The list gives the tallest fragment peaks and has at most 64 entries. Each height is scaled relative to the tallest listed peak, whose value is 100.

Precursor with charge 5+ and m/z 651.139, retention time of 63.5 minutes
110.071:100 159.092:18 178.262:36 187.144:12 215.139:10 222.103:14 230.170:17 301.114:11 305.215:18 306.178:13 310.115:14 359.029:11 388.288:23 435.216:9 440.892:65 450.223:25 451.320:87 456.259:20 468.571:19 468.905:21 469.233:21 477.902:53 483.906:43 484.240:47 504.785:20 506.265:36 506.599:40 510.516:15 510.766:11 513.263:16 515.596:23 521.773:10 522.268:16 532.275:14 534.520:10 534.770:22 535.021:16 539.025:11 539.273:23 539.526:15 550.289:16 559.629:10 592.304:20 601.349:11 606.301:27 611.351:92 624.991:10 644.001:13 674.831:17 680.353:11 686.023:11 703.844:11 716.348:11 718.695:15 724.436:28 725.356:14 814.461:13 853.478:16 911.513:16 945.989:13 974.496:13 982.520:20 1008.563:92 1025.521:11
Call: (tmtpro)-RC(cam)EAFGWHTIIVDGHSVEELC(cam)K(tmtpro) (90%)
Modified residues: a TMTpro tag on the N-terminus, carbamidomethylation on C2, carbamidomethylation on C21 and a TMTpro tag on K22; Explained intensity: 41%; Cleavages seen: 9 of 21; Protein: Transketolase (Tkt, P40142); Species: Mus musculus; Order taken from the database: R1-G6, I10-V17
Peak labels:
- 451.320: y_1 +K(tmtpro)
- 611.351: y_2 +C(cam)
- 306.178: y_2²⁺
- 724.436: y_3 +L
- 853.478: y_4 +E
- 982.520: y_5 +E
- 1025.521: b_6
- 513.263: b_6²⁺
- 606.301: b_7²⁺ +W
- 674.831: b_8²⁺ +H
- 450.223: b_8³⁺
- 725.356: b_9²⁺ +T
- 483.906: b_9³⁺
- 716.348: b_9-H2O²⁺
- 310.115: internal DGH
- 110.071: imm(H)
- 159.092: imm(W)
- 305.215: whole tag
- 484.240: b_9³⁺ M+1

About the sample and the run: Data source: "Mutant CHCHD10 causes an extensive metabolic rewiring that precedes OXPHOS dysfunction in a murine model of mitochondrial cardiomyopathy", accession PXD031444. The sample analysed here came from Mus musculus. The sample: material: heart. Proteins were cut into peptides with trypsin. The spectra come from Orbitrap Fusion Lumos, and fragmentation was by HCD.